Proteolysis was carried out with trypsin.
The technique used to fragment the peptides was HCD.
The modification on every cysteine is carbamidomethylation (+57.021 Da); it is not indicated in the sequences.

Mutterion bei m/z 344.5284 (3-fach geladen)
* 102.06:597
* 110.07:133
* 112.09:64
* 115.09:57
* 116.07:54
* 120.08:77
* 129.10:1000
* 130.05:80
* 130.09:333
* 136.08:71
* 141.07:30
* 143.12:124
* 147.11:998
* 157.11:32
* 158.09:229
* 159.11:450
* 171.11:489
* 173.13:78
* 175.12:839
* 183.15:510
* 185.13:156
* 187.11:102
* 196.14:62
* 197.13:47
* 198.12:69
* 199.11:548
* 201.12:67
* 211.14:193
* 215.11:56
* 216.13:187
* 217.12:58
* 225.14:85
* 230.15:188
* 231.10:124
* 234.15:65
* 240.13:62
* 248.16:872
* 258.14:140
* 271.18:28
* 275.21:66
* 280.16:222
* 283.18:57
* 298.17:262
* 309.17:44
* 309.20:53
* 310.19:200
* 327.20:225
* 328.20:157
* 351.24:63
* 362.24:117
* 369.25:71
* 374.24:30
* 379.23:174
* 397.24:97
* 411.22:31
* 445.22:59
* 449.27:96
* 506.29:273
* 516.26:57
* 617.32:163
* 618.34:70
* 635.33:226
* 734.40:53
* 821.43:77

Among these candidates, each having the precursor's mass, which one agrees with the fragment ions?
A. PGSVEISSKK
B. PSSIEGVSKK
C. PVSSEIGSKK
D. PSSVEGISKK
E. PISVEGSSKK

E fits best.

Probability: 0.99
Peak labels: 102.06 Imm-E, 129.10 y1-H2O+, 130.09 y1-NH3+, 147.11 y1+, 183.15 a2+, 211.14 b2+, 216.13 y4-H2O++, 225.14 y4++, 275.21 y2+, 280.16 b3-H2O+, 298.17 b3+, 309.17 y6-H2O++, 362.24 y3+, 369.25 a4+, 379.23 b4-H2O+, 397.24 b4+, 411.22 y8++, 449.27 y4+, 506.29 y5+, 617.32 y6-H2O+, 635.33 y6+, 734.40 y7+, 821.43 y8+